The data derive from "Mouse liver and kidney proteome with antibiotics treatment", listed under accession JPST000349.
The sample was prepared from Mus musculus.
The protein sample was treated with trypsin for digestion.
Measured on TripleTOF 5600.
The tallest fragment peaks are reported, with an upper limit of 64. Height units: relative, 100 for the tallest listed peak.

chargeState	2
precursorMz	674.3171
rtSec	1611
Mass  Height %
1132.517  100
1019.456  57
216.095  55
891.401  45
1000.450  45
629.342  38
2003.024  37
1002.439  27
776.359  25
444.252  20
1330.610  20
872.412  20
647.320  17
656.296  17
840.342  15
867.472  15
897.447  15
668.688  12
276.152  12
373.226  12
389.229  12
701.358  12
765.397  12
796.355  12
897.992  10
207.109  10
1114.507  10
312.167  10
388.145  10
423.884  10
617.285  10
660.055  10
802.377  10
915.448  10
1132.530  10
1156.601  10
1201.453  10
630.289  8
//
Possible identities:
- SQLQDEEELEK, probability 99%
Mods: none
Chemical formula: C55H90N14O25
Calculated mass: 1346.6202 Da
Mass error: -0.4 ppm
Bond coverage: 6 of 10
From protein: Cytochrome P450 4A12B (Cyp4a12b, A2A974)
Position in protein: 270-280
Observed mass: 1346.620 Da
Marked peaks:
mz,ion
276.152,y2
647.320,y5
776.359,y6
891.401,y7
1019.456,y8
1132.530,y9
216.095,b2
630.289,y5-NH3
1002.439,y8-NH3
1114.507,y9-H2O